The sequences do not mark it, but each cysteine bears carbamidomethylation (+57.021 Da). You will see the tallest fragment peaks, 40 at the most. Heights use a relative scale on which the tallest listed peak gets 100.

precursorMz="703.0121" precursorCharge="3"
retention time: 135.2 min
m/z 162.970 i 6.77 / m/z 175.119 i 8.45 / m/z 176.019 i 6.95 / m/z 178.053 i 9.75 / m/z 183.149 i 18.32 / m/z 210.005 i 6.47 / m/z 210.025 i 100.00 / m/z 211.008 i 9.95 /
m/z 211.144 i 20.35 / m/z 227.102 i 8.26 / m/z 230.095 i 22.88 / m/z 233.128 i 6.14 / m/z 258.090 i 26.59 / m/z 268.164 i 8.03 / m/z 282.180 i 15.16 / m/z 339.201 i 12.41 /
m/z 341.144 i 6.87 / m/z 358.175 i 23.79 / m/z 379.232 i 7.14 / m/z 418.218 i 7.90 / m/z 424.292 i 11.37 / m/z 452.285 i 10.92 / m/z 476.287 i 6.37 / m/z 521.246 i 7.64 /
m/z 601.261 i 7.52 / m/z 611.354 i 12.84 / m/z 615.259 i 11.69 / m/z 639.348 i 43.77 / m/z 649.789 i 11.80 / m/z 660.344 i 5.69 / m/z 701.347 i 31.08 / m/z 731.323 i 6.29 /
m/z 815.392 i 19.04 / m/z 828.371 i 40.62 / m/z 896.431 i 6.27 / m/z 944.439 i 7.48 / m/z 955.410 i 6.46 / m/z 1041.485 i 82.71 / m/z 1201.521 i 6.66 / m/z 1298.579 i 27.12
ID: GIPLAPPYPCPENPWGWR
Match probability: 99%
Also possible: none close
Molecular formula: C100H139N25O24S | Intensity explained: 73% | Cleavages seen: 11 of 17 | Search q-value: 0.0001 | Stretches of unproven order: G1-P3, L4-A5, P14-W15, G16-W17
Explained peaks:
m/z 162.970 i 6.77 ann n/a / m/z 175.119 i 8.45 ann y1 / m/z 176.019 i 6.95 ann n/a / m/z 178.053 i 9.75 ann n/a / m/z 183.149 i 18.32 ann int. IP-CO / m/z 210.005 i 6.47 ann n/a / m/z 210.025 i 100.00 ann n/a / m/z 211.008 i 9.95 ann n/a /
m/z 211.144 i 20.35 ann int. IP / m/z 227.102 i 8.26 ann int. PE / m/z 230.095 i 22.88 ann int. PC-CO / m/z 233.128 i 6.14 ann n/a / m/z 258.090 i 26.59 ann int. PC / m/z 268.164 i 8.03 ann b3 / m/z 282.180 i 15.16 ann int. PLA / m/z 339.201 i 12.41 ann n/a /
m/z 341.144 i 6.87 ann int. PEN / m/z 358.175 i 23.79 ann int. PPY / m/z 379.232 i 7.14 ann int. PLAP / m/z 418.218 i 7.90 ann y3 / m/z 424.292 i 11.37 ann a5 / m/z 452.285 i 10.92 ann b5 / m/z 476.287 i 6.37 ann int. PLAPP / m/z 521.246 i 7.64 ann y8 2+ /
m/z 601.261 i 7.52 ann y9 2+ / m/z 611.354 i 12.84 ann n/a / m/z 615.259 i 11.69 ann int. PPYPC / m/z 639.348 i 43.77 ann int. PLAPPY / m/z 649.789 i 11.80 ann y10 2+ / m/z 660.344 i 5.69 ann n/a / m/z 701.347 i 31.08 ann y5 / m/z 731.323 i 6.29 ann y11 2+ /
m/z 815.392 i 19.04 ann y6 / m/z 828.371 i 40.62 ann y13 2+ / m/z 896.431 i 6.27 ann n/a / m/z 944.439 i 7.48 ann y7 / m/z 955.410 i 6.46 ann n/a / m/z 1041.485 i 82.71 ann y8 / m/z 1201.521 i 6.66 ann y9 / m/z 1298.579 i 27.12 ann y10

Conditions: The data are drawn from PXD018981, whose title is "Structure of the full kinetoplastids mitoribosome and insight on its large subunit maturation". Species in the dataset: Leishmania tarentolae and Trypanosoma cruzi cruzi. Digestion: trypsin. Measured on Q Exactive.